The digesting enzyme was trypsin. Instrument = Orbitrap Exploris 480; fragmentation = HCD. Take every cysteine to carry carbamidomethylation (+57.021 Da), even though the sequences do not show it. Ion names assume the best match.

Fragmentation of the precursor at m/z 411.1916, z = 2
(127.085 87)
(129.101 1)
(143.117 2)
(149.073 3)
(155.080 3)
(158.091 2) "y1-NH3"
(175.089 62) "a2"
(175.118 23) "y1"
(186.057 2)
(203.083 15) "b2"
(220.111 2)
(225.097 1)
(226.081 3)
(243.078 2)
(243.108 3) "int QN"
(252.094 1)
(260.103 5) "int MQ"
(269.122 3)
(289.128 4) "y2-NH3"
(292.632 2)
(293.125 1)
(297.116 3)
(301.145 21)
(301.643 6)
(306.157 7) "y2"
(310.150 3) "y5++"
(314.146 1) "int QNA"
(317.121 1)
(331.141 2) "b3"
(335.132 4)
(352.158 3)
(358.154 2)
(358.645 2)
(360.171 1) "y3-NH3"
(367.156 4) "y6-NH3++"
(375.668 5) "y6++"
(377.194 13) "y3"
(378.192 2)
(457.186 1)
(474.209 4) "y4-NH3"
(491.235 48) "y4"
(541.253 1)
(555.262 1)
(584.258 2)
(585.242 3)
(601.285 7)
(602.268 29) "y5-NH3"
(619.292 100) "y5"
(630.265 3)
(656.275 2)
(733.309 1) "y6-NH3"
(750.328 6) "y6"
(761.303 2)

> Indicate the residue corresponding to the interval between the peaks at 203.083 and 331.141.
A residue mass of 128.059, that of glutamine (Q), matches the observed gap of 128.058.

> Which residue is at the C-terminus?
It is arginine (R).

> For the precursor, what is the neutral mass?
First m/z − 1.00728, then × 2: 820.369 Da.

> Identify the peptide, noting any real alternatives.
AMQNAMR (0.99)

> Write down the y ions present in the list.
y1, y2, y3, y4, y5 and y6.

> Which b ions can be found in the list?
b2 and b3.

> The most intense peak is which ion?
m/z 619.292 is identified as y5, representing the last 5 residues (QNAMR), charge 1+.

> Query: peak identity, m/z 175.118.
m/z 175.118 is assigned as y1, that is, the last residue (R), charge 1+.